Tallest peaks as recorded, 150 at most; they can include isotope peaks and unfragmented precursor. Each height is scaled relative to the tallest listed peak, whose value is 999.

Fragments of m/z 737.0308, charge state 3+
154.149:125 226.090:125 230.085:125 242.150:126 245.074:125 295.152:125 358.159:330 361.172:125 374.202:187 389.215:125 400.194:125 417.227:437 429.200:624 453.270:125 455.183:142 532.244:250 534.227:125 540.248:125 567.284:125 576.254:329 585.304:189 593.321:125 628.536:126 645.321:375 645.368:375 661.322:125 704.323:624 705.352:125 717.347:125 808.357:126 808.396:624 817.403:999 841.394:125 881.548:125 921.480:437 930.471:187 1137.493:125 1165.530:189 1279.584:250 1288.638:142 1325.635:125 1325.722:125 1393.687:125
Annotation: 242.150 int(QI), 245.074 int(DE), 358.159 b3, 389.215 int(FQI), 400.194 y4-NH3, 417.227 y4, 429.200 b4, 532.244 y5, 576.254 b5, 645.321 y6, 704.323 b6, 808.396 y7, 817.403 b7, 921.480 y8, 1165.530 y10, 1279.584 y11
Ranking: {"[+28.0313]-DDVAFQIINDELYLDGNAR": 0.90}
PTMs: dimethylation on the N-terminus
Monoisotopic mass: 2208.0699 Da
Share of listed intensity explained: 61%
Residues whose order the peaks leave open: D1-V3, D10-E11, G16-R19

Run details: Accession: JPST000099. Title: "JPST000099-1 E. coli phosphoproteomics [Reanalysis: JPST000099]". The origin of the sample is Escherichia coli. The sample: extract: phosphopeptide enrichment. Protease used: trypsin. Analysis was carried out on TripleTOF 5600.